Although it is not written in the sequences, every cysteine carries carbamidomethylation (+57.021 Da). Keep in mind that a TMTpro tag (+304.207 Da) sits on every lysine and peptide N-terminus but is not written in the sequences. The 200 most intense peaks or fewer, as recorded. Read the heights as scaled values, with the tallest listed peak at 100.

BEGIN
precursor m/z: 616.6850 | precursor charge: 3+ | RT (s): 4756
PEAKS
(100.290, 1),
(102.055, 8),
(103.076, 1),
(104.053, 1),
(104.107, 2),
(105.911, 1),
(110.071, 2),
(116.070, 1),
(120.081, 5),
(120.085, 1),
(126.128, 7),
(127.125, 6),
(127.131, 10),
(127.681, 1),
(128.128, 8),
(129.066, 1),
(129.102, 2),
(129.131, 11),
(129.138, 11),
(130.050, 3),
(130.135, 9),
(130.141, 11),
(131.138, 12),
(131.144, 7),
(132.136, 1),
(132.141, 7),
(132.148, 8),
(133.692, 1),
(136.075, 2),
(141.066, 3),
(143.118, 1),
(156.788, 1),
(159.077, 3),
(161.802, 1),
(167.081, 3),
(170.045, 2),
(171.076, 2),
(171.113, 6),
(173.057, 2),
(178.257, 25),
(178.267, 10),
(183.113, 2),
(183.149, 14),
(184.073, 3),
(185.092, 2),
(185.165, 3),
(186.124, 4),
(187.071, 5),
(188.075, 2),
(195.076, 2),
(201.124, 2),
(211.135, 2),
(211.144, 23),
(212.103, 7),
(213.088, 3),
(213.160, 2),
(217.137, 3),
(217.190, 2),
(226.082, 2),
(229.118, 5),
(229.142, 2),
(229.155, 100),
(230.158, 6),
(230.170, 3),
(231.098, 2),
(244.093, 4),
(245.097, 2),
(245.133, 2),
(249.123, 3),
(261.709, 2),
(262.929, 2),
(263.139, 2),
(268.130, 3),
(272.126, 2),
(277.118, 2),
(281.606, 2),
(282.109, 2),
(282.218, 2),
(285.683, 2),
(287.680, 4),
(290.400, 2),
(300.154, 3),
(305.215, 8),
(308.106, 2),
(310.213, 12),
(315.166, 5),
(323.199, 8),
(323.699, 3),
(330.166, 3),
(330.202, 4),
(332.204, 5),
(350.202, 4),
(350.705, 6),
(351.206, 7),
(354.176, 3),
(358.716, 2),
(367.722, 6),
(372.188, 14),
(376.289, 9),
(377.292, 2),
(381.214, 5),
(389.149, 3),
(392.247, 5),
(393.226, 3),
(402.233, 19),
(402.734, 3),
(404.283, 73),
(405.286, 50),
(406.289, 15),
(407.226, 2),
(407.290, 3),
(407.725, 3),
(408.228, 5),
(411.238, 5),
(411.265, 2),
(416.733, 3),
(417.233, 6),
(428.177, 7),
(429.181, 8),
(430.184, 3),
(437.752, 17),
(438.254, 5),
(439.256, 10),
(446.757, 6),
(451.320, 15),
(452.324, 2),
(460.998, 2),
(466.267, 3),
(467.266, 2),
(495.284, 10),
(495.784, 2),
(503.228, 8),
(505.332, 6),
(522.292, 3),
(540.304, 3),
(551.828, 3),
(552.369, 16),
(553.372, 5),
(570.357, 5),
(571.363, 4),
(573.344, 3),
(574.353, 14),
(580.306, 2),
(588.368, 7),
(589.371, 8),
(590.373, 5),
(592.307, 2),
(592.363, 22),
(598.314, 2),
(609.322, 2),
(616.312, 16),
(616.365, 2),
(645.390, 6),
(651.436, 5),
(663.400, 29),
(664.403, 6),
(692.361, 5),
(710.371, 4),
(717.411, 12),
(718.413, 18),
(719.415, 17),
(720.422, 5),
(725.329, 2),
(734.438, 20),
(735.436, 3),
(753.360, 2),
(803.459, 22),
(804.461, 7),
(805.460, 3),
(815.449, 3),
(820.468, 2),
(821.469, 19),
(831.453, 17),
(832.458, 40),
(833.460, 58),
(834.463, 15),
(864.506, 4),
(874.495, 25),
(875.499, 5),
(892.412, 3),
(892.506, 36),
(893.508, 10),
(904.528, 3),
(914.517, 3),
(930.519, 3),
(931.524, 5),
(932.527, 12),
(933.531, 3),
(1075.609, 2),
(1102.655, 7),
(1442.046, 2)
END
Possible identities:
1) SLSAASAPLVETSTPL [secure]
PTMs: only the fixed ones
Monoisotopic mass: 1847.0212 Da
Share of listed intensity explained: 37%
Cleavages seen: 10 of 15
Observed mass: 1847.033 Da
Annotation: {"229.16": "y2", "330.20": "y3", "417.23": "y4", "392.25": "b1", "505.33": "b2", "592.36": "b3", "663.40": "b4", "734.44": "b5", "821.47": "b6", "892.51": "b7", "211.14": "y2-H2O", "574.35": "b3-H2O", "645.39": "b4-H2O", "803.46": "b6-H2O", "874.50": "b7-H2O", "864.51": "a7", "310.21": "PLV internal", "330.17": "VET internal", "439.26": "PLVE internal", "540.30": "PLVET internal", "102.06": "imm(E)", "305.22": "intact tag", "126.13": "reporter ion", "127.13": "reporter ion", "127.13": "reporter ion", "128.13": "reporter ion", "129.13": "reporter ion", "129.14": "reporter ion", "130.14": "reporter ion", "130.14": "reporter ion", "131.14": "reporter ion", "131.14": "reporter ion", "132.14": "reporter ion", "132.14": "reporter ion", "132.15": "reporter ion", "230.16": "y2 isotope", "664.40": "b4 isotope", "735.44": "b5 isotope", "804.46": "b6-H2O isotope", "805.46": "b6-H2O 2nd isotope", "875.50": "b7-H2O isotope", "893.51": "b7 isotope"}

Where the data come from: Species of origin: Mus musculus. Experimental condition: material: heart. Digestion of the proteins employed trypsin. The fragmentation method was HCD, and the measurements were made on Orbitrap Fusion Lumos.